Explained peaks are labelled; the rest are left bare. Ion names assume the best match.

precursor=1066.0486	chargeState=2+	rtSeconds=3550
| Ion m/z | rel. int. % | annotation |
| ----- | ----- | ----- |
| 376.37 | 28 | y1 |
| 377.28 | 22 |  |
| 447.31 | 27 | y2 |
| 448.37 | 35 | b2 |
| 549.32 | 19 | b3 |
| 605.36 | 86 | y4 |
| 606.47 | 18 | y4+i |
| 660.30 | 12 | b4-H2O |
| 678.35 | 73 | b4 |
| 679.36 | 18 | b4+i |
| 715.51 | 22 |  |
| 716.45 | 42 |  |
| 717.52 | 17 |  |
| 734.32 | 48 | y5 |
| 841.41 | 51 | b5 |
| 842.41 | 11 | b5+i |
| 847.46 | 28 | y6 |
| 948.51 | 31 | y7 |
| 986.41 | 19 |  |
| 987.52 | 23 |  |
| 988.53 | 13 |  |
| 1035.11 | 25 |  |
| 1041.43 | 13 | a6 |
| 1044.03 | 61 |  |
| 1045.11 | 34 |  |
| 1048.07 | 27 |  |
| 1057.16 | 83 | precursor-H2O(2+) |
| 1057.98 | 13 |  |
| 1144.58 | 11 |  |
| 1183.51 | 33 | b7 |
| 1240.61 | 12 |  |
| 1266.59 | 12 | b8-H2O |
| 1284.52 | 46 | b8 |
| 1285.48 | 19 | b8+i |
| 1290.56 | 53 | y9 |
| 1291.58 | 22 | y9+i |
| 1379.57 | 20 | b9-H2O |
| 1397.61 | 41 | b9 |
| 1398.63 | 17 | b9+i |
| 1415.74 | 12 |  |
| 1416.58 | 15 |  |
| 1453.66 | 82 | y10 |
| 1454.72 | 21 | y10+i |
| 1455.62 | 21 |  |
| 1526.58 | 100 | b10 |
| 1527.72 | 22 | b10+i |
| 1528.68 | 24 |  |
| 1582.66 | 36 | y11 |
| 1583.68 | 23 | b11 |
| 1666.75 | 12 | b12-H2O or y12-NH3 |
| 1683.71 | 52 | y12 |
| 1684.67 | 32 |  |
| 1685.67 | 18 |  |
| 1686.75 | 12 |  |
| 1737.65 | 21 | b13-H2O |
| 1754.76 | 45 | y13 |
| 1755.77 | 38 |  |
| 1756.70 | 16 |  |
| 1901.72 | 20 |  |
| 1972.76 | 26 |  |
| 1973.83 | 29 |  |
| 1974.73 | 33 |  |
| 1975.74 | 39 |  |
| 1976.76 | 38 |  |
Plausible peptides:
* [TMT6plex]-FATEYC[Nethylmaleimide]NTIEGTAK[TMT6plex] (99%)
PTMs: a TMT 6/10/11-plex tag on the N-terminus, N-ethylmaleimide on C6 and a TMT 6/10/11-plex tag on K14
Monoisotopic mass: 2130.0709 Da
Error: +5.5 ppm
Intensity explained: 64%
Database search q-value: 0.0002
Protein's organism: Mus musculus
Precursor neutral mass: 2130.083 Da

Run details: The sample is from Mus musculus. Enzyme used for proteolysis: trypsin. Measured on LTQ Orbitrap Velos (CID). Fragment m/z values are accurate only to about 0.5.